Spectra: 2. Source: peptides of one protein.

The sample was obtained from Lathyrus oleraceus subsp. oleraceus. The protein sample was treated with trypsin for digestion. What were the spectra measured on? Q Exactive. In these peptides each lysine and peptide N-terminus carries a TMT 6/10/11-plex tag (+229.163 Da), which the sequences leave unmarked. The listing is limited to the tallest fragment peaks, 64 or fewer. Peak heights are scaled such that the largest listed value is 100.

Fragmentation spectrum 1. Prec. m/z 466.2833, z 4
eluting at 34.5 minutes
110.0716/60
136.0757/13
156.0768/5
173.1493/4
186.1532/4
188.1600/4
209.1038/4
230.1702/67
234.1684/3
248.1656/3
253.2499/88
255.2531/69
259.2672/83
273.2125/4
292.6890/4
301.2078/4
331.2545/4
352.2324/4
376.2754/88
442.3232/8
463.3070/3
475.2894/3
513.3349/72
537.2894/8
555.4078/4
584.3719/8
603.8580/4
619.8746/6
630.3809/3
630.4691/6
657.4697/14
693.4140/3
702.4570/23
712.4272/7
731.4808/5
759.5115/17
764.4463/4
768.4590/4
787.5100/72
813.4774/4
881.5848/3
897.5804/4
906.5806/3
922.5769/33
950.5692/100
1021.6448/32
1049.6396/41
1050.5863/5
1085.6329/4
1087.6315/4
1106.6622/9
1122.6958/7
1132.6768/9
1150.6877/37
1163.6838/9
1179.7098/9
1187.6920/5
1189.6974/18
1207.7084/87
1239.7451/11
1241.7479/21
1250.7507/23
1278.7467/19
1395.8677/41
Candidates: {"AKEYVTGAAHK": "confident"}
Matched peaks: 110.0716 -> H immonium | 136.0757 -> Y immonium | 209.1038 -> int(AH) | 230.1702 -> whole tag | 273.2125 -> a_1 | 292.6890 -> y_3(2+) | 301.2078 -> b_1 | 376.2754 -> y_1 | 513.3349 -> y_2 | 584.3719 -> y_3 | 630.4691 -> a_2 | 712.4272 -> y_5 | 759.5115 -> a_3 | 787.5100 -> b_3 | 813.4774 -> y_6 | 922.5769 -> a_4 | 950.5692 -> b_4 | 1021.6448 -> a_5 | 1049.6396 -> b_5 | 1122.6958 -> a_6 | 1132.6768 -> b_6-H2O | 1150.6877 -> b_6 | 1179.7098 -> a_7 | 1189.6974 -> b_7-H2O | 1207.7084 -> b_7 | 1250.7507 -> a_8 | 1278.7467 -> b_8

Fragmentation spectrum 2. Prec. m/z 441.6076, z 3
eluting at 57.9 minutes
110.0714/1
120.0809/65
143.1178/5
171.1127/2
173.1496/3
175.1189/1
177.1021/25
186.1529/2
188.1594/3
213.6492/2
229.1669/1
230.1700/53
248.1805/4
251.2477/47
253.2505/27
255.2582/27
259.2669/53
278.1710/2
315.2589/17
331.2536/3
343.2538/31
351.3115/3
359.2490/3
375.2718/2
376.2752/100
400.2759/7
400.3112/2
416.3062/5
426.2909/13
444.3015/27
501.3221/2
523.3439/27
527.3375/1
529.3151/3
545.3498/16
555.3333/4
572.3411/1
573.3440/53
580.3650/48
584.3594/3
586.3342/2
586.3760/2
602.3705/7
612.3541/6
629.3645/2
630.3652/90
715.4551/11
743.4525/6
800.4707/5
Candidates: {"LTEGLGFK": "confident"}
Matched peaks: 120.0809 -> F immonium | 143.1178 -> int(GL-CO) | 171.1127 -> int(GL) | 230.1700 -> whole tag | 315.2589 -> a_1 | 343.2538 -> b_1 | 359.2490 -> y_1-NH3 | 376.2752 -> y_1 | 416.3062 -> a_2 | 426.2909 -> b_2-H2O | 444.3015 -> b_2 | 523.3439 -> y_2 | 545.3498 -> a_3 | 555.3333 -> b_3-H2O | 573.3440 -> b_3 | 580.3650 -> y_3 | 602.3705 -> a_4 | 612.3541 -> b_4-H2O | 630.3652 -> b_4 | 715.4551 -> a_5 | 743.4525 -> b_5 | 800.4707 -> b_6

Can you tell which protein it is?
Uncharacterized protein (KIW84_040763, A0A9D5AKI1, Pisum sativum).

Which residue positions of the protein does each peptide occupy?
LTEGLGFK (75-82), AKEYVTGAAHK (202-212).

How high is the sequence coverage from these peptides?
covered=19; length=460 residues; coverage=4%